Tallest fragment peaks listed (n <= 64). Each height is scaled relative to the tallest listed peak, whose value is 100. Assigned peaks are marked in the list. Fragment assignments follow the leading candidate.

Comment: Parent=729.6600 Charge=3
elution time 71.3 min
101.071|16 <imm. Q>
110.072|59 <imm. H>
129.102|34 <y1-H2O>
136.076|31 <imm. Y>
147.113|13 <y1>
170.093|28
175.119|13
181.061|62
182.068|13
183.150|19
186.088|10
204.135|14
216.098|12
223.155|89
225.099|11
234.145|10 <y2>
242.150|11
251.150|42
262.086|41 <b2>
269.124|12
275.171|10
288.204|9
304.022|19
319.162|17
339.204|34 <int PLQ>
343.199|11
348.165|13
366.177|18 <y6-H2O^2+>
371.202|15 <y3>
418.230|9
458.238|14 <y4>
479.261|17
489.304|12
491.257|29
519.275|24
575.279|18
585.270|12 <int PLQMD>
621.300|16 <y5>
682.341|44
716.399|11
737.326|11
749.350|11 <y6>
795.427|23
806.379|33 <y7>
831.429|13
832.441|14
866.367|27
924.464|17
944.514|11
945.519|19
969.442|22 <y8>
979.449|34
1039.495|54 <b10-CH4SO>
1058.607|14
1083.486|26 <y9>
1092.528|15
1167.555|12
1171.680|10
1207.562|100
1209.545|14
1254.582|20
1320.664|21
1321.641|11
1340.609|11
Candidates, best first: {"NM(ox)PLQMDGSLNYGQYSHSK at M+1": 0.90}
PTMs: oxidation on M2; Molecular formula: C92H140N26O32S2; Calculated mass: 2184.9568 Da; Neutral mass: 2185.958 Da (M+1 peak)
Further peaks fit a co-eluting peptide: HIDIIEMDAASSR, charge 2, m/z 729.36; its peaks: 175.12 y1, 251.15 b2, 479.26 b4, 491.26 y5, 737.33 y7, 866.37 y8, 979.45 y9, 1207.56 y11

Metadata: The biological material was derived from Helicobacter cinaedi CCUG 18818 = ATCC BAA-847. Proteins were subjected to digestion with trypsin. Tandem mass spectra were obtained on Q Exactive HF.